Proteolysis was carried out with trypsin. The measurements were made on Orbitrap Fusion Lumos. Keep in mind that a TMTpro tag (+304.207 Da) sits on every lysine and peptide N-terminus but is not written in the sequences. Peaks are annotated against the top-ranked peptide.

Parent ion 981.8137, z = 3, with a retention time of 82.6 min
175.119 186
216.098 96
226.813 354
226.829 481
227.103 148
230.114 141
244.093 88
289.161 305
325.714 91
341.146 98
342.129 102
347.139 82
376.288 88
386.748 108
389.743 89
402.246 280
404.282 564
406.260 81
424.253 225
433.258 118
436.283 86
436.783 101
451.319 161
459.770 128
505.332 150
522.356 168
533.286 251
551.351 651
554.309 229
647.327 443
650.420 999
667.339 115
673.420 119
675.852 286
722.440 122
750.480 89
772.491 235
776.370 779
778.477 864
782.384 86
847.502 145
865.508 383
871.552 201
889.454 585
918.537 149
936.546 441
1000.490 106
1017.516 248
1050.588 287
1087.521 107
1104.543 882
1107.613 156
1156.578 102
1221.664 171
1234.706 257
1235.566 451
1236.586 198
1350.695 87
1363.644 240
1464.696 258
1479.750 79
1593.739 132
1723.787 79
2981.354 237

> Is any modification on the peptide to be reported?
No.

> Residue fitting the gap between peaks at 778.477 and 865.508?
For a gap of 87.031, the match is serine (S), with residue mass 87.032.

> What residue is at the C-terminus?
Arginine, R.

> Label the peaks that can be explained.
175.119 is y1 +R | 289.161 is y2 +N | 402.246 is y3 +I | 533.286 is y4 +M | 647.327 is y5 +N | 776.370 is y6 +E | 889.454 is y7 +I | 1017.516 is y8 +Q | 1104.543 is y9 +S | 1363.644 is y11 +QM | 1464.696 is y12 +T | 1593.739 is y13 +E | 404.282 is b1 +V | 551.351 is b2 +F | 650.420 is b3 +V | 778.477 is b4 +Q | 865.508 is b5 +S | 936.546 is b6 +A | 1050.588 is b7 +N | 1107.613 is b8 +G | 1350.695 is b10 +NE | 1479.750 is b11 +E | 1000.490 is y8-NH3 | 1087.521 is y9-NH3 | 847.502 is b5-H2O | 918.537 is b6-H2O | 376.288 is a1 | 750.480 is a4 | 216.098 is internal QS | 230.114 is internal TQ | 244.093 is internal NE | 347.139 is internal QMS

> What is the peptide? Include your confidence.
VFVQSANGNEETQMSQIENMINR, 99%

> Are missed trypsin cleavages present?
Missed sites: 0.

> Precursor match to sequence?
Referenced to the computed m/z of 981.8135, the error is +0.2 ppm.

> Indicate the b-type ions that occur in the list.
b1, b2, b3, b4, b5, b6, b7, b8, b10 and b11.